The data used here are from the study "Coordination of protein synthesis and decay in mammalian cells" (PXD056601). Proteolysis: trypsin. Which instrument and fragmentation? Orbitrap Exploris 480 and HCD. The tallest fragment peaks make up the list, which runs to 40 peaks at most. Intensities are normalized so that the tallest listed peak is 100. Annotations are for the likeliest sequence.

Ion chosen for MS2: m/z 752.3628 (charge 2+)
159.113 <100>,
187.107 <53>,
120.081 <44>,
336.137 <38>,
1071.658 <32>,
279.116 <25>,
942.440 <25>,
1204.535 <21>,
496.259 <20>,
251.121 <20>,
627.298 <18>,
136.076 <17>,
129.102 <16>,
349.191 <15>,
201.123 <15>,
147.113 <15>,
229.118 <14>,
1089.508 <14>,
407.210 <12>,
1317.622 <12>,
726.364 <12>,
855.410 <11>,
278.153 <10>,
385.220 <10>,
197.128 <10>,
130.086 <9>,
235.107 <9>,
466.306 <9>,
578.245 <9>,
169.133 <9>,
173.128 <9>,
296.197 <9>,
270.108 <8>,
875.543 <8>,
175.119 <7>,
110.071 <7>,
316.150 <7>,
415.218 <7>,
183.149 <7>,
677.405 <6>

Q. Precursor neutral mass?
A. 1502.711 Da = 2 × (m/z − 1.00728).

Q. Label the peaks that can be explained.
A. {"120.081": "imm(F)", "129.102": "y1-H2O", "130.086": "y1-NH3", "147.113": "y1", "159.113": "a2", "187.107": "b2", "201.123": "int. LD-CO", "229.118": "int. LD", "235.107": "int. FS", "251.121": "int. MF-CO", "278.153": "y2", "279.116": "int. MF", "316.150": "int. SEV", "349.191": "y3", "415.218": "b4", "496.259": "y4", "627.298": "y5", "726.364": "y6", "855.410": "y7", "942.440": "y8", "1089.508": "y9", "1204.535": "y10", "1317.622": "y11"}

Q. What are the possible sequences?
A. SVLDFSEVMFAMK
Estimated confidence: near certain

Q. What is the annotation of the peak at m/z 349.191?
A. m/z: 349.191 | Ion: y3 | Description: the last 3 residues (AMK), charge 1+

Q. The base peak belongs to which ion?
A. mz=159.113; ion=a2; description=the first 2 residues (SV), charge 1+, minus CO

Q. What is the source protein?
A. Small subunit processome component 20 homolog (Utp20, Q5XG71), residues 401 to 413.